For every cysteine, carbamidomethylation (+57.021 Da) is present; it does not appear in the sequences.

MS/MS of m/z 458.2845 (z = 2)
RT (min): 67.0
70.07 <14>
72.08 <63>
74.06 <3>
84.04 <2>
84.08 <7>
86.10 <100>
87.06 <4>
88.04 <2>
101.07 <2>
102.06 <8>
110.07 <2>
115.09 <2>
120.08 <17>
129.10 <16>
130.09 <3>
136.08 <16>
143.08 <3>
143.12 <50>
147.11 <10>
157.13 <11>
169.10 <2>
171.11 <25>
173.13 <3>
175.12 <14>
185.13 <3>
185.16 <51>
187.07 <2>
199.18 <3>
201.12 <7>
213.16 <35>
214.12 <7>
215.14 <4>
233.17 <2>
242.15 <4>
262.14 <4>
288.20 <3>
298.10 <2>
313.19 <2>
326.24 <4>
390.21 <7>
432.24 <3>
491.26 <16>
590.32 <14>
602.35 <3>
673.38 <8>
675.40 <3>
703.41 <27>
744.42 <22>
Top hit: VILVTGASR
Confidence in the match: fairly high
Precursor error: -0.5 ppm
Bonds covered: 5 of 8
Observed mass: 914.554 Da
Stretches of unproven order: V1-I2, G6-S8
Identified fragments: 72.08 = immonium V | 74.06 = immonium T | 86.10 = immonium L/I | 173.13 = int. VT-28 | 175.12 = y1 | 185.16 = a2 | 201.12 = int. VT | 213.16 = b2 | 326.24 = b3 | 390.21 = y4 | 491.26 = y5 | 590.32 = y6 | 703.41 = y7

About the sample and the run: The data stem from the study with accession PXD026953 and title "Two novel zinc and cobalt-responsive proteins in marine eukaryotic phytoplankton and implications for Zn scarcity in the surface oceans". Sample conditions: organism: Thalassiosira pseudonana; strain: CCMP1335; material: whole cells; treatment: zinc added (no cobalt); time: log phase; medium: EDTA-buffered trace metal seawater medium. Peptides were generated by digestion with trypsin. Mass spectrometer: Q Exactive.